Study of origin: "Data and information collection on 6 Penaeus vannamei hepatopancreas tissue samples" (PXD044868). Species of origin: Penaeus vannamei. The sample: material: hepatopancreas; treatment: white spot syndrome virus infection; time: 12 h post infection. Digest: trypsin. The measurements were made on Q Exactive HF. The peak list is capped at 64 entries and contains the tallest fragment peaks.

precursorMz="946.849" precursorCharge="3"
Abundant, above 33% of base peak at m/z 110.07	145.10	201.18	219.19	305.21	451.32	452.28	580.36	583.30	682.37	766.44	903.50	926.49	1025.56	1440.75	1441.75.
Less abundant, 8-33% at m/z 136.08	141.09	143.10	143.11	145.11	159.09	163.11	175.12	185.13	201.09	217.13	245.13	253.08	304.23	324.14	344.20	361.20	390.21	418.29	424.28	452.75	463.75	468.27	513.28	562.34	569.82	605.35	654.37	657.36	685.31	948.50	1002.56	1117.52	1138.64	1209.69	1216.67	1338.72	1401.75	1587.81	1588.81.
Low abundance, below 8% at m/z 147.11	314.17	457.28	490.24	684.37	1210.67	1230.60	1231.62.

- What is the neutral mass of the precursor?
  Evaluating 3 × (m/z − 1.00728) gives 2837.525 Da.

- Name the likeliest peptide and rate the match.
  (itraq8)-YDVPFVLAEVNADVVHWQ(deam)K(itraq8) (99%)

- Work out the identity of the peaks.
  * 451.32 = y1
* 580.36 = y2
* 766.44 = y3
* 903.50 = y4
* 1002.56 = y5
* 1401.75 = y9
* 468.27 = b1
* 583.30 = b2
* 682.37 = b3
* 926.49 = b5
* 1025.56 = b6
* 1138.64 = b7
* 1338.72 = b9
* 654.37 = a3
* 185.13 = internal LA
* 201.09 = internal AE
* 217.13 = internal PF-CO
* 245.13 = internal PF
* 314.17 = internal LAE
* 324.14 = internal HW
* 344.20 = internal VPF
* 457.28 = internal PFVL
* 657.36 = internal PFVLAE
* 110.07 = immonium H
* 136.08 = immonium Y
* 159.09 = immonium W

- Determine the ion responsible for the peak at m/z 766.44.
  At m/z 766.44 the ion is y3, which denotes the last 3 residues (WQK), charge 1+.

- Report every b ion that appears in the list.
  b1, b2, b3, b5, b6, b7 and b9.